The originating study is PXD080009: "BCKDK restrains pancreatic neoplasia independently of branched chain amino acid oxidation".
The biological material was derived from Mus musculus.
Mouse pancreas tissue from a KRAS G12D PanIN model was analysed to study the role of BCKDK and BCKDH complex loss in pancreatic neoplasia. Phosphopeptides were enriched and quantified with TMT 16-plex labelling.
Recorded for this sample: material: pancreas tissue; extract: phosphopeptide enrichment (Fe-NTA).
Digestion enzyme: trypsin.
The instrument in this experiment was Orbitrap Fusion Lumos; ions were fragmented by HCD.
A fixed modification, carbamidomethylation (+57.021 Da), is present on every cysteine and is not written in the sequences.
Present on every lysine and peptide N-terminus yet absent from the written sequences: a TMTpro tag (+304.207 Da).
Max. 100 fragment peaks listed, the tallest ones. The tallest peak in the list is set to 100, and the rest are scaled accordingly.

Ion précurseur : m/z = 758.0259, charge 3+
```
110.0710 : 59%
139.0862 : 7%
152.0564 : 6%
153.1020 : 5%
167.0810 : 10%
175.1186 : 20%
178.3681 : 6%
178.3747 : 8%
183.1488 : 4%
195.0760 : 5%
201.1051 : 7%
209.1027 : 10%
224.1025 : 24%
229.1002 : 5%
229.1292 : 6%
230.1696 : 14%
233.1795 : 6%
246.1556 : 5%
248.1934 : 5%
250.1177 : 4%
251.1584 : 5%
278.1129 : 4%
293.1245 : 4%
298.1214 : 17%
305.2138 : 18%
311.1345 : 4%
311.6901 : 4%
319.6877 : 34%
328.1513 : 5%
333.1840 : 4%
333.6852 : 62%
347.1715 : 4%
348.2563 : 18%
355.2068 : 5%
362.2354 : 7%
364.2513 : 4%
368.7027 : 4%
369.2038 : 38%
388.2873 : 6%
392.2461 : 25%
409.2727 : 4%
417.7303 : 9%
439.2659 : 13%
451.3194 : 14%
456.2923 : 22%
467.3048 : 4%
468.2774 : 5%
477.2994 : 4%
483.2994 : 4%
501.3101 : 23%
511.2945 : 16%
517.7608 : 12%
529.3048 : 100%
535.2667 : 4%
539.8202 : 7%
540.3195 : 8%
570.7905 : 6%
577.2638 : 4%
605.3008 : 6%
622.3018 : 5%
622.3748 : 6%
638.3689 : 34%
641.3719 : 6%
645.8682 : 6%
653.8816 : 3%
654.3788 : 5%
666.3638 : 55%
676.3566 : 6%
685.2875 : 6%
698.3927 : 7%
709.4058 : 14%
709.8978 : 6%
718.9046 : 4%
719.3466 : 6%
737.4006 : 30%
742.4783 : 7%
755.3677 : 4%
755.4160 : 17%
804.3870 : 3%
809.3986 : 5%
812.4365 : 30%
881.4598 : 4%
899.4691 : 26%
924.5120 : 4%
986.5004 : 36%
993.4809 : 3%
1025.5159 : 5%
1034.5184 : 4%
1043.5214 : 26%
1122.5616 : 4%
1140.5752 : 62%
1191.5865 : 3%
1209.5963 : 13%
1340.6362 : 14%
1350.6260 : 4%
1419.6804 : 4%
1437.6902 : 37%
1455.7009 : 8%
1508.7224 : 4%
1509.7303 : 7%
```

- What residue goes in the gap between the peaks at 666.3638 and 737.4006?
  The peaks are 71.0368 apart, matching alanine (A) with residue mass 71.0371.

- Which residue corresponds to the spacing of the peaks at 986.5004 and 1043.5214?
  Gap 57.0210: glycine (G), residue mass 57.0215.

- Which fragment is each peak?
  m/z 110.0710: imm H
m/z 175.1186: y1
m/z 201.1051: internal PM-CO
m/z 209.1027: internal HA
m/z 229.1002: internal PM
m/z 229.1292: y2-NH3
m/z 246.1556: y2
m/z 305.2138: intact tag
m/z 333.6852: b3++
m/z 364.2513: a1
m/z 369.2038: b4++
m/z 392.2461: b1
m/z 417.7303: b5++
m/z 439.2659: y4-NH3
m/z 456.2923: y4
m/z 501.3101: a2
m/z 511.2945: b2-H2O
m/z 517.7608: b7-H3PO4++
m/z 529.3048: b2
m/z 570.7905: y13++
m/z 605.3008: y14-H3PO4++
m/z 638.3689: a3
m/z 641.3719: y6
m/z 666.3638: b3
m/z 698.3927: y7
m/z 709.4058: a4
m/z 719.3466: y16-H3PO4++
m/z 737.4006: b4
m/z 755.4160: y8
m/z 812.4365: y9
m/z 881.4598: y10-H2O
m/z 899.4691: y10
m/z 986.5004: y11
m/z 1025.5159: y12-H2O
m/z 1034.5184: b7-H3PO4
m/z 1043.5214: y12
m/z 1122.5616: y13-H2O
m/z 1140.5752: y13
m/z 1209.5963: y14-H3PO4
m/z 1340.6362: y15-H3PO4
m/z 1419.6804: b12-H3PO4
m/z 1437.6902: y16-H3PO4
m/z 1508.7224: y17-H3PO4
m/z 1509.7303: y17-H3PO4 13C

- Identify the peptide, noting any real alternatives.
  SHHAPMS[Phospho]PGSSGGGGQPLAR (0.99)